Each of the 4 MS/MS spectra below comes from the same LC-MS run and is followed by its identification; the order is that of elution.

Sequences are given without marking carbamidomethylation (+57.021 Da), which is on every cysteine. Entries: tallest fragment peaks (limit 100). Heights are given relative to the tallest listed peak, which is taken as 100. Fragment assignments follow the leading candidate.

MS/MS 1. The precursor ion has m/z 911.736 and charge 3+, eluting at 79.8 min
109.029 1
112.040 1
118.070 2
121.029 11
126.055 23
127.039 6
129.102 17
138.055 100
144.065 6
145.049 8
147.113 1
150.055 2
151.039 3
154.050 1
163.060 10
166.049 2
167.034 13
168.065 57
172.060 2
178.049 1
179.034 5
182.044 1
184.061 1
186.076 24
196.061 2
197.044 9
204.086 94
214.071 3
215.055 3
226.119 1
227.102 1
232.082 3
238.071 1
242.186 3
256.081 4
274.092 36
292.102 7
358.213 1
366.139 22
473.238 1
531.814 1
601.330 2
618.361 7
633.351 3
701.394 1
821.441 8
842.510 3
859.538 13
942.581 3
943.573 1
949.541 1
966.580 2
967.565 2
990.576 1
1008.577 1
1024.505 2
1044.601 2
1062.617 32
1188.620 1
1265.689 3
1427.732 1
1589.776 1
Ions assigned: {"147.113": "y(1)", "618.361": "y(5)", "242.186": "b(2)", "129.102": "y(1)-H2O", "601.330": "y(5)-NH3", "138.055": "HexNAc fragment", "144.065": "HexNAc fragment", "168.065": "HexNAc-2H2O", "186.076": "HexNAc-H2O", "204.086": "HexNAc", "274.092": "NeuAc-H2O", "292.102": "NeuAc", "366.139": "HexHexNAc", "531.814": "Y1++", "633.351": "Y2++", "859.538": "Y0", "1062.617": "Y1", "1265.689": "Y2", "1427.732": "Y3", "1589.776": "Y4", "358.213": "internal-PLF"}
Matches:
1. LKPLFN(+1872.65)K picked at isotope +1 (0.90)

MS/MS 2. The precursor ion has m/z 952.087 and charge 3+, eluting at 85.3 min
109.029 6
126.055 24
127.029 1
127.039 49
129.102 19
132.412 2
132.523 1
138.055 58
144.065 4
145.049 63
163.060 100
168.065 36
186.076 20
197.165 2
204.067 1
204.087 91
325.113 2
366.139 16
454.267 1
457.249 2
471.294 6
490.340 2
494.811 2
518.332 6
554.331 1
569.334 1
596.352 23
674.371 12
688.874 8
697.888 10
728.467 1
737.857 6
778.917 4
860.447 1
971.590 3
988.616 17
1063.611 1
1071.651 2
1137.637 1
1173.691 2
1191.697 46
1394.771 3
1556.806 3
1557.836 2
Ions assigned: {"471.294": "y(4)", "518.332": "b(4)", "728.467": "b(6)", "129.102": "y(1)-H2O", "454.267": "y(4)-NH3", "490.340": "a(4)", "138.055": "HexNAc fragment", "144.065": "HexNAc fragment", "168.065": "HexNAc-2H2O", "186.076": "HexNAc-H2O", "204.087": "HexNAc", "366.139": "HexHexNAc", "494.811": "Y0++", "596.352": "Y1++", "697.888": "Y2++", "778.917": "Y3++", "988.616": "Y0", "1191.697": "Y1", "1394.771": "Y2", "1556.806": "Y3"}
Matches:
1. KIYIPLN(+1864.63)K picked at isotope +1 (0.90)

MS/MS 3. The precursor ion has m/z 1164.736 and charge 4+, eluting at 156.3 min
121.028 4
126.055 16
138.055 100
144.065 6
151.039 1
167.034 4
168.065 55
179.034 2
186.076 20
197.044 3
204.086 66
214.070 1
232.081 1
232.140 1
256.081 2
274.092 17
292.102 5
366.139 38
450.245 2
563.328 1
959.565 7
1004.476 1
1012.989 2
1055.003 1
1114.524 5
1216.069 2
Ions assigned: {"232.140": "y(2)", "450.245": "y(4)", "563.328": "y(5)", "959.565": "y(9)", "138.055": "HexNAc fragment", "144.065": "HexNAc fragment", "168.065": "HexNAc-2H2O", "186.076": "HexNAc-H2O", "204.086": "HexNAc", "366.139": "HexHexNAc", "1012.989": "Y0++", "1114.524": "Y1++", "1216.069": "Y2++"}
Matches:
1. SSCGKENTSDPSLVIAFGR, glycosylated (about 2629 Da of glycan, composition uncertain), taking the precursor as the M+2 isotope peak (0.90)

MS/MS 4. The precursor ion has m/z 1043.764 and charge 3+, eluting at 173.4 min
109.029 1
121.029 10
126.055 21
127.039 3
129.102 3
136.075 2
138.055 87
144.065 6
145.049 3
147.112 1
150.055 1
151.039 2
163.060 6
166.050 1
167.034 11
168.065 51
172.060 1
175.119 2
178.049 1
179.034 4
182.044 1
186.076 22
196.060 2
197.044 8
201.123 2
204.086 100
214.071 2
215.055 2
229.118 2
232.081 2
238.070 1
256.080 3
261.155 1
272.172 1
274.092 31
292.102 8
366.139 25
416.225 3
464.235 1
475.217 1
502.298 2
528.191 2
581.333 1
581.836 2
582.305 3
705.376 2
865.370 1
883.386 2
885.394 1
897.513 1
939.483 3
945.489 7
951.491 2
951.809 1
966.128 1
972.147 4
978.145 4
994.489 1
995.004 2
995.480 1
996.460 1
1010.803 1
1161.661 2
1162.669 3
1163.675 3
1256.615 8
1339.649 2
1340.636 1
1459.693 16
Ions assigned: {"147.112": "y(1)", "261.155": "y(2)", "502.298": "y(5)", "229.118": "b(2)", "883.386": "b(8)", "996.460": "b(9)", "129.102": "y(1)-H2O", "475.217": "b(4)-H2O", "865.370": "b(8)-H2O", "201.123": "a(2)", "138.055": "HexNAc fragment", "144.065": "HexNAc fragment", "168.065": "HexNAc-2H2O", "186.076": "HexNAc-H2O", "204.086": "HexNAc", "274.092": "NeuAc-H2O", "292.102": "NeuAc", "366.139": "HexHexNAc", "528.191": "Hex2HexNAc", "1256.615": "Y0", "1459.693": "Y1", "136.075": "imm(Y)"}
Matches:
1. DIYTFDGALN(+1872.65)K (0.90)

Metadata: Organism of origin: Homo sapiens. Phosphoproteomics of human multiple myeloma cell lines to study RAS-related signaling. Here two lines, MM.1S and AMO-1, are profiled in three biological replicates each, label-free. Sample details: health: multiple myeloma; strain: AMO-1; extract: phosphopeptide enrichment (Fe3+-IMAC). The sample was digested using trypsin. Measured on Q Exactive Plus (HCD).